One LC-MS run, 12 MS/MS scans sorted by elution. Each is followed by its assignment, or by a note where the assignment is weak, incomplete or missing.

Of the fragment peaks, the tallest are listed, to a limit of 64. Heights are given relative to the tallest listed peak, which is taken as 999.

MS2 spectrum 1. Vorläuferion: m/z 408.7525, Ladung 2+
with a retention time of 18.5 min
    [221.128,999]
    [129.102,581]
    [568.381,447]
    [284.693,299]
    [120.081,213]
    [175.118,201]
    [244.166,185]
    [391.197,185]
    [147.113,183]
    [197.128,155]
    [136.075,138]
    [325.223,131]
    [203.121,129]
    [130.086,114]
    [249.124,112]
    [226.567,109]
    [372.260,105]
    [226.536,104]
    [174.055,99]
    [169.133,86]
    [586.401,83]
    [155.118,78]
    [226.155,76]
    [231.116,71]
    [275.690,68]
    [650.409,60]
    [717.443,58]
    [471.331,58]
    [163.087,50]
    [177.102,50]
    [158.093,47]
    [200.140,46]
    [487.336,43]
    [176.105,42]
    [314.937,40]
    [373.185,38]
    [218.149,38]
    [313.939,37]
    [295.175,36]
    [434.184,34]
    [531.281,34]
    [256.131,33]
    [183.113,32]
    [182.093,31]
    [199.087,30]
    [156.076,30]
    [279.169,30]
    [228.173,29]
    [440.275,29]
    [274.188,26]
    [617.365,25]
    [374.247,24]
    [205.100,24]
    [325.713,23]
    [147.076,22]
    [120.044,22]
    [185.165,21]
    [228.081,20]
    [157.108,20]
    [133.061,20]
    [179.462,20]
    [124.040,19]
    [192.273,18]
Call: TFPVKPK
Confidence: 80%
Marked peaks: 120.08 is immonium F | 129.10 is y1-18 | 130.09 is y1-17 | 147.11 is y1 | 169.13 is internal PV-28 | 197.13 is internal PV | 221.13 is a2 | 226.16 is y2-18 | 231.12 is b2-18 | 244.17 is y2 | 249.12 is b2 | 284.69 is y5^2+ | 325.22 is internal PVK | 372.26 is y3 | 471.33 is y4 | 568.38 is y5
Probable co-eluting peptide: VMVIAKR (2+), giving 175.12 is y1 | 374.25 is y3 | 487.34 is y4 | 586.40 is y5 | 717.44 is y6

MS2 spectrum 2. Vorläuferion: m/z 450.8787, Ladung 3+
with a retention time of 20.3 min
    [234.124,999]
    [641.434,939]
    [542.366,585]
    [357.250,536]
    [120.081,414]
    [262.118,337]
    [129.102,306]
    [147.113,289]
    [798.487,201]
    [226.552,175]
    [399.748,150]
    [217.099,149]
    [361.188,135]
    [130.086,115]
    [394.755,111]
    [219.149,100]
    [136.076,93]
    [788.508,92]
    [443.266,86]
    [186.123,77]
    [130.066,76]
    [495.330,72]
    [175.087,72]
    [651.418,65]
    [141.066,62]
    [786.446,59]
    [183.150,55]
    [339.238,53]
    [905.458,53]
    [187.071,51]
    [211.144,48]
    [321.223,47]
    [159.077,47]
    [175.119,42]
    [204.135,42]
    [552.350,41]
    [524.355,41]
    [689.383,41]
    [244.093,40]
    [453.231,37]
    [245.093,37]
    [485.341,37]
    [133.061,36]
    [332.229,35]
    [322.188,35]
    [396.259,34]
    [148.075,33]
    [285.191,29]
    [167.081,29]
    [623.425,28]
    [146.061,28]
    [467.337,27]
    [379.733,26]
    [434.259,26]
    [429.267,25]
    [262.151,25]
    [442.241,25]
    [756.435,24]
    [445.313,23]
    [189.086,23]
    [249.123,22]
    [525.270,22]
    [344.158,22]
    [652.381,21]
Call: ADQMSEDELKGK
Confidence: 90%
Marked peaks: 129.10 is y1-18 | 130.09 is y1-17 | 147.11 is y1 | 159.08 is a2 | 186.12 is y2-18 | 187.07 is b2 | 204.14 is y2 | 332.23 is y3 | 445.31 is y4 | 453.23 is y8^2+ | 689.38 is y6 | 905.46 is y8
Probable co-eluting peptide: NFVGKPIK (2+), giving 262.12 is b2 | 357.25 is y3 | 361.19 is b3 | 485.34 is y4 | 542.37 is y5 | 641.43 is y6 | 788.51 is y7

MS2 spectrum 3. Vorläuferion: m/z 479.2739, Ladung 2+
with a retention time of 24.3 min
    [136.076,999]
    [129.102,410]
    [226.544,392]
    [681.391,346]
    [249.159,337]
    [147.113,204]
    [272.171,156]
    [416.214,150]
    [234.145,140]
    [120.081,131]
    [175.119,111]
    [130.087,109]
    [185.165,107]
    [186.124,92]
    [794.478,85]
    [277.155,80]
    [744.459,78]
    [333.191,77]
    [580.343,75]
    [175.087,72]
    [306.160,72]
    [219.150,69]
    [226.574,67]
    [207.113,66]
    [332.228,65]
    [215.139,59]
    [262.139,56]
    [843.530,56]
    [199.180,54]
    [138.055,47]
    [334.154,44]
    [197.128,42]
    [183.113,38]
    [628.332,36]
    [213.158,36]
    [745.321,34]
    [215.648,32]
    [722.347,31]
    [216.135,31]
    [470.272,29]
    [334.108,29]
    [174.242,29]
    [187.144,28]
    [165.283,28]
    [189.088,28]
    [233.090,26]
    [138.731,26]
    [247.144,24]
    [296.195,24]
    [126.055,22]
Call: YLTTFGKK
Confidence: 80%
Marked peaks: 120.08 is immonium F | 129.10 is y1-18 | 130.09 is y1-17 | 136.08 is immonium Y | 147.11 is y1 | 186.12 is internal GK | 187.14 is internal LT-28 | 197.13 is internal LT-18 | 215.14 is internal LT | 249.16 is a2 | 277.16 is b2 | 332.23 is y3 | 333.19 is internal FGK | 470.27 is precursor-18^2+ | 580.34 is y5 | 681.39 is y6 | 794.48 is y7

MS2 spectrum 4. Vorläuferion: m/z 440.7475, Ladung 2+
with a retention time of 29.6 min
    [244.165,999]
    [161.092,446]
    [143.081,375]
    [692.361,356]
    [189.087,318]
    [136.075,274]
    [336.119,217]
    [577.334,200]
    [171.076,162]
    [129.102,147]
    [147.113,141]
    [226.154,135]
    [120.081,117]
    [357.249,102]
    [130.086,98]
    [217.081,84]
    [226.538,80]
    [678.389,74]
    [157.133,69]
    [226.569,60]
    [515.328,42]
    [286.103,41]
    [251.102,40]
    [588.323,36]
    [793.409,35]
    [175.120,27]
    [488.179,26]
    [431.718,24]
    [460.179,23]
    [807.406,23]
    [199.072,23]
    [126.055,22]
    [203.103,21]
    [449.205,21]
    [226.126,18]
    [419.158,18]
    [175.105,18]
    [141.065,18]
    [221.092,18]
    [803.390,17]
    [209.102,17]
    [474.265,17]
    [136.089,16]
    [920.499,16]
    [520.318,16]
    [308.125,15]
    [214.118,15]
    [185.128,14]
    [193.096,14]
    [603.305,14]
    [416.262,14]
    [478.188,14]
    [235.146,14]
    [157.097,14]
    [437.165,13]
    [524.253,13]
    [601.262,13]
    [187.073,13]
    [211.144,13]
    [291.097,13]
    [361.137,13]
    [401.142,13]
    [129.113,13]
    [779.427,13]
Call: TTYVLQR
Confidence: 70%
Marked peaks: 129.11 is immonium R | 136.08 is immonium Y | 175.11 is a2 | 175.12 is y1 | 203.10 is b2 | 416.26 is y3 | 515.33 is y4 | 678.39 is y5 | 779.43 is y6

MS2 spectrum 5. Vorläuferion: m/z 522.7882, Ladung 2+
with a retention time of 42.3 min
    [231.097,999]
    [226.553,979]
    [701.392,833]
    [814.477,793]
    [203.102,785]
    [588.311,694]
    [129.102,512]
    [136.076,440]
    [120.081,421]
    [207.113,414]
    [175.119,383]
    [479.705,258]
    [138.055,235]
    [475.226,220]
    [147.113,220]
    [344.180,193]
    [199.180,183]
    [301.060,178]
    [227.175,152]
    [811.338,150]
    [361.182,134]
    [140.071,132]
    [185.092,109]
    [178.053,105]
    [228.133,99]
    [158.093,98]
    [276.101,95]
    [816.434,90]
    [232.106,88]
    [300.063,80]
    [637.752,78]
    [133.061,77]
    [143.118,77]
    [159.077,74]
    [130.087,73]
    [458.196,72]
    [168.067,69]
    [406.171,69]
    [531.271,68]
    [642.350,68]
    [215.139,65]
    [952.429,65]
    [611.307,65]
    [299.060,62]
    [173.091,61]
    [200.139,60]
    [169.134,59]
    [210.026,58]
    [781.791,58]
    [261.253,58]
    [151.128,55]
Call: TEILLNGER
Confidence: 98%
Marked peaks: 158.09 is y1-17 | 175.12 is y1 | 199.18 is internal IL-28 | 200.14 is internal LN-28 | 203.10 is a2 | 227.18 is internal IL | 228.13 is internal LN | 231.10 is b2 | 344.18 is b3 | 361.18 is y3 | 458.20 is y4-17 | 475.23 is y4 | 588.31 is y5 | 701.39 is y6 | 814.48 is y7

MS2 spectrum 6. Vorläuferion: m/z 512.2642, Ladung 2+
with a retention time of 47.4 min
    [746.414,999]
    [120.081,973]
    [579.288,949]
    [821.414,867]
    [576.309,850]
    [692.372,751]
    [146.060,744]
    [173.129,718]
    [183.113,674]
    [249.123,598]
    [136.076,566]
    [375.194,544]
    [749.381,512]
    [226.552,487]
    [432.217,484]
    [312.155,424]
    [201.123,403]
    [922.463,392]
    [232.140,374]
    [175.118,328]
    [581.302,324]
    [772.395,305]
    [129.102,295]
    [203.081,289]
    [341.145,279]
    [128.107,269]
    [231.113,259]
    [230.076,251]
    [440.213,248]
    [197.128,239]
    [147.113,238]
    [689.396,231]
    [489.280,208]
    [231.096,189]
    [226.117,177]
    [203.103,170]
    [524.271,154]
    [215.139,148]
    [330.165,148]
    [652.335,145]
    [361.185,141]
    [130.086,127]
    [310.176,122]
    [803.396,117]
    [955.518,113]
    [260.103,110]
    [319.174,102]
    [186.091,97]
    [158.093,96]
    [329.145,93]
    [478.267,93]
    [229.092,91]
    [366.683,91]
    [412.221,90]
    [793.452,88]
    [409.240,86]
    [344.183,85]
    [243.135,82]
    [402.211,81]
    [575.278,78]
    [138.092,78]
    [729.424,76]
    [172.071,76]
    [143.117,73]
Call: unknown
Several fragments fit a peptide of similar m/z: VTELFAEGR (2+), giving 175.12 is y1 | 201.12 is b2 | 232.14 is y2 | 330.17 is b3 | 361.19 is y3 | 432.22 is y4 | 579.29 is y5 | 692.37 is y6 | 821.41 is y7 | 922.46 is y8

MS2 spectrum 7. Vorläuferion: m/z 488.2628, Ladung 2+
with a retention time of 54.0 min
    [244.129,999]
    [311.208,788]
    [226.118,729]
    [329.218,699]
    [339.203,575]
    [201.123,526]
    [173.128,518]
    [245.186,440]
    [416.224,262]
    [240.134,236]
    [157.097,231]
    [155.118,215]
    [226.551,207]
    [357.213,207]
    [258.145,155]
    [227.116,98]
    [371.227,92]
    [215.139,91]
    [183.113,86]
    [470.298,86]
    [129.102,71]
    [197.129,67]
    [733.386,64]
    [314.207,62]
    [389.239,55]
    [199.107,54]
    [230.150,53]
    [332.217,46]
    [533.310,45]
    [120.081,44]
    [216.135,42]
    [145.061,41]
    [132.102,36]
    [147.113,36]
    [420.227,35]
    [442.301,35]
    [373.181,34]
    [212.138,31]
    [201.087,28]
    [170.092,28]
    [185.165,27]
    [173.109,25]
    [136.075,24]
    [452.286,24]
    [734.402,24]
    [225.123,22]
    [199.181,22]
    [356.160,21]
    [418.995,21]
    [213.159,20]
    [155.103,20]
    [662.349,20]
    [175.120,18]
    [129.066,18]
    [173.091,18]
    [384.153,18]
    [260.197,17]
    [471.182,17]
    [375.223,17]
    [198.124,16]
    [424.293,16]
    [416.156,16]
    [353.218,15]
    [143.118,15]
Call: EIAELC(cam)LK
Confidence: 85%
Marked peaks: 129.10 is y1-18 | 147.11 is y1 | 215.14 is a2 | 225.12 is b2-18 | 260.20 is y2 | 420.23 is y3 | 533.31 is y4 | 662.35 is y5 | 733.39 is y6

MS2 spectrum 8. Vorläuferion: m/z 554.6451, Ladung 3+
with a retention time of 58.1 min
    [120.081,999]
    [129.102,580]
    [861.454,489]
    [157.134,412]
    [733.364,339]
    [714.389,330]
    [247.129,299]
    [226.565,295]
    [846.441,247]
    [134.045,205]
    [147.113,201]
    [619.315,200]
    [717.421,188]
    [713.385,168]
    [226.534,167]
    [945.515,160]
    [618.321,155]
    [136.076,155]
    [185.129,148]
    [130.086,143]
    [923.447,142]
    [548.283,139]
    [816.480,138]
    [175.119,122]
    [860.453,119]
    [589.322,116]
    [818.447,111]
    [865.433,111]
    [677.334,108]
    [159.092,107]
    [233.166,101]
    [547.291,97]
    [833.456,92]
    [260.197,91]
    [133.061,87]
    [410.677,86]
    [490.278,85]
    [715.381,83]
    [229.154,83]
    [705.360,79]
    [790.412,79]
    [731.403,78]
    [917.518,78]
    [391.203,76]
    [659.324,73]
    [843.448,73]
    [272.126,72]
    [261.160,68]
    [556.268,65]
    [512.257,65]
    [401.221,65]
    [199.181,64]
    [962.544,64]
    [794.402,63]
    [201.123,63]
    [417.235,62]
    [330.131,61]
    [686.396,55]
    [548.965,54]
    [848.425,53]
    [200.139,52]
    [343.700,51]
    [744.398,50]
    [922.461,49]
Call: RSFVENIVKAEELK
Confidence: 99%
Marked peaks: 120.08 is immonium F | 129.10 is y1-18 | 130.09 is y1-17 | 147.11 is y1 | 260.20 is y2 | 330.13 is internal AEE | 391.20 is b3 | 490.28 is b4 | 548.97 is precursor-17^3+ | 589.32 is y5 | 619.32 is b5 | 717.42 is y6 | 733.36 is b6 | 744.40 is y13-18^2+ | 816.48 is y7 | 818.45 is a7 | 846.44 is b7 | 917.52 is a8 | 945.52 is b8

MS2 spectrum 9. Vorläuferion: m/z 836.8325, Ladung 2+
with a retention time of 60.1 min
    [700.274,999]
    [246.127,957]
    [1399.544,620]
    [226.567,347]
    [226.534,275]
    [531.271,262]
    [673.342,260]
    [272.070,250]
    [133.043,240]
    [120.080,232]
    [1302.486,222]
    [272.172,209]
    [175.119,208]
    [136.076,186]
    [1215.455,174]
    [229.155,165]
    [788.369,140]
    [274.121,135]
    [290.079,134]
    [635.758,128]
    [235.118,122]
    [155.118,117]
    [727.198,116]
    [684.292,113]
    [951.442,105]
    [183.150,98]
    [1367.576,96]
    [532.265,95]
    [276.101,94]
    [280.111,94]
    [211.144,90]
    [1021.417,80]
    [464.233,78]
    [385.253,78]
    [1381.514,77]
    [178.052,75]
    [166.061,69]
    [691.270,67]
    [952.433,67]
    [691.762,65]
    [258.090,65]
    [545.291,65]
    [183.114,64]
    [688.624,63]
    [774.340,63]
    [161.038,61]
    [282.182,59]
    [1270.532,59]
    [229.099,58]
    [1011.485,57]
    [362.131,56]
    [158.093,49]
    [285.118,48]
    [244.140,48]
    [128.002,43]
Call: not identified

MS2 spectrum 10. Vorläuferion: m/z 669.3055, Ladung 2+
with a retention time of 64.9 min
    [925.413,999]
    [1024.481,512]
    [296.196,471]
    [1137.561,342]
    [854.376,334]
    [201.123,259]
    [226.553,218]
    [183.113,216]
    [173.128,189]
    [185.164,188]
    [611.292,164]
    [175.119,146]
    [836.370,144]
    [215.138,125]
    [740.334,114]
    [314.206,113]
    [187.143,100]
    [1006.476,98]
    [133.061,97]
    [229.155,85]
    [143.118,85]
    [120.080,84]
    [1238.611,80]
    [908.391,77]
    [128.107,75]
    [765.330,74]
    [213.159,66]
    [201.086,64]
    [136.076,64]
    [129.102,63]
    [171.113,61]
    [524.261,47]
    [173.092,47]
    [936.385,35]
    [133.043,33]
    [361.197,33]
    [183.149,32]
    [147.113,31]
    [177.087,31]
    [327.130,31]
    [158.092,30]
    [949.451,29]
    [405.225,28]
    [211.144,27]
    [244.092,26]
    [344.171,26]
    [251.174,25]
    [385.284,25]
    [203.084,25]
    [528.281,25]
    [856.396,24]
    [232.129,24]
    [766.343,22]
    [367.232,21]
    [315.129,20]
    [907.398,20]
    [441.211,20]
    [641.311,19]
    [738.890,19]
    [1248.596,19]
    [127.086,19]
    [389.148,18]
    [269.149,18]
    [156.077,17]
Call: AEMGLAMNDMVR
Confidence: 90%
Marked peaks: 158.09 is y1-17 | 173.09 is a2 | 175.12 is y1 | 201.09 is b2 | 389.15 is b4 | 405.23 is y3 | 765.33 is y6 | 836.37 is y7 | 949.45 is y8 | 1006.48 is y9
Probable co-eluting peptide: VTLVANESYWR (2+), giving 201.12 is b2 | 314.21 is b3 | 361.20 is y2 | 524.26 is y3 | 611.29 is y4 | 740.33 is y5 | 854.38 is y6 | 925.41 is y7 | 1024.48 is y8 | 1137.56 is y9 | 1238.61 is y10

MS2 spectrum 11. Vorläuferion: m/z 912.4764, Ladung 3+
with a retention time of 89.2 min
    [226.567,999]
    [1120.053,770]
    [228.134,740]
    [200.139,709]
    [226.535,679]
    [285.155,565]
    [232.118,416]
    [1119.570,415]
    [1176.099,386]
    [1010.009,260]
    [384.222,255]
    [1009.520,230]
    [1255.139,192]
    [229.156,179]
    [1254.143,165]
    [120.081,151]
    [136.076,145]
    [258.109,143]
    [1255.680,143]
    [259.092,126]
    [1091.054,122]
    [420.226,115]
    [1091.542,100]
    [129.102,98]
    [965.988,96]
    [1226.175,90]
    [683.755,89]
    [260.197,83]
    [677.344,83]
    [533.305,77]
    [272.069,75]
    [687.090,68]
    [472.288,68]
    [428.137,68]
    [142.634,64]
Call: none found

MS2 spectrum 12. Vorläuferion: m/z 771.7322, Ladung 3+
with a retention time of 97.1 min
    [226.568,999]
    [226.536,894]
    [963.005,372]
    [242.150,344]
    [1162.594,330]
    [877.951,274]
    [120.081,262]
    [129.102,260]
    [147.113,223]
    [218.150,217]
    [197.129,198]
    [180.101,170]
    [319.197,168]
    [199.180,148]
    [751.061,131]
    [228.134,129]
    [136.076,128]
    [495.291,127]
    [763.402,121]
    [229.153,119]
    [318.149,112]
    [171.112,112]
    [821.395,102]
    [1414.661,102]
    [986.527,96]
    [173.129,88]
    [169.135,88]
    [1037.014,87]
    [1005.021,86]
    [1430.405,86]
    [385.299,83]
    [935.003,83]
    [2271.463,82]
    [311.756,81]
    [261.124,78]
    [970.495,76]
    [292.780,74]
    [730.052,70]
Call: GALM(ox)GILNIDHPDIEEFITAK
Confidence: 90%
Marked peaks: 120.08 is immonium F | 129.10 is y1-18 | 147.11 is y1 | 218.15 is y2 | 242.15 is b3 | 318.15 is internal LM(ox)G | 319.20 is y3 | 495.29 is b6-64 | 877.95 is y15^2+ | 963.01 is y17^2+ | 1162.59 is y10

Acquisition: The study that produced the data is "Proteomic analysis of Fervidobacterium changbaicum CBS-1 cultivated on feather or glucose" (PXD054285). The material is from Fervidobacterium changbaicum. Digestion: trypsin. What were the spectra measured on? Orbitrap Exploris 480.